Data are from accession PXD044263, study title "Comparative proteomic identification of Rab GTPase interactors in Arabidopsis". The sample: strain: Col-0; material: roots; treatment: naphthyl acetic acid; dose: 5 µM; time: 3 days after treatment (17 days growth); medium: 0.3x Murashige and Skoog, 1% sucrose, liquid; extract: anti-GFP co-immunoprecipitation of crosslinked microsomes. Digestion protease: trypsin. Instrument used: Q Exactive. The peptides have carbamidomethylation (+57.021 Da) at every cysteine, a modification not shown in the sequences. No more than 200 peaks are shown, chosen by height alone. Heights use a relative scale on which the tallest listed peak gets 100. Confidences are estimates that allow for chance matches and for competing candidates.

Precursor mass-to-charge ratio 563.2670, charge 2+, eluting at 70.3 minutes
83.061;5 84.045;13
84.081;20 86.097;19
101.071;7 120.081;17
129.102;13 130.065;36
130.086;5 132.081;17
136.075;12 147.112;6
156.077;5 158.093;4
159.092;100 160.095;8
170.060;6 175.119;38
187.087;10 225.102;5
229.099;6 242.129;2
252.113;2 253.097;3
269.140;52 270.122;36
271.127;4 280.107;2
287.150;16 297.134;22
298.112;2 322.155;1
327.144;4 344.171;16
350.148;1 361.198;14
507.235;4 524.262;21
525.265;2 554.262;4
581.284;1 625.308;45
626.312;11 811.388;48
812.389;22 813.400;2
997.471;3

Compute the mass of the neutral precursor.
1124.519 Da, found by subtracting 1.00728 from the m/z and multiplying the difference by 2.

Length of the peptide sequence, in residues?
7 residues long.

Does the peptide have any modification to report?
No.

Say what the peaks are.
175.119: y1 +R
361.198: y2 +W
524.262: y3 +Y
625.308: y4 +T
811.388: y5 +W
997.471: y6 +W
158.093: y1-NH3
344.171: y2-NH3
507.235: y3-NH3
297.134: b2-H2O
101.071: a1
287.150: a2
554.262: precursor-H2O++
322.155: internal-YW-CO
350.148: internal-YW
84.045: Q-NH3 immonium
136.075: Y immonium
159.092: W immonium
160.095: W immonium iso1
525.265: y3 iso1
626.312: y4 iso1
812.389: y5 iso1

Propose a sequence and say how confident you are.
QWWTYWR 99%

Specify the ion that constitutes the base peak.
The peak at m/z 159.092 is W immonium: the immonium ion of tryptophan.

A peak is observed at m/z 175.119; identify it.
m/z: 175.119 | Ion: y1 | Description: the last residue (R), charge 1+

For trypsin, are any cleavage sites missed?
No.

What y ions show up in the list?
y1, y2, y3, y4, y5 and y6.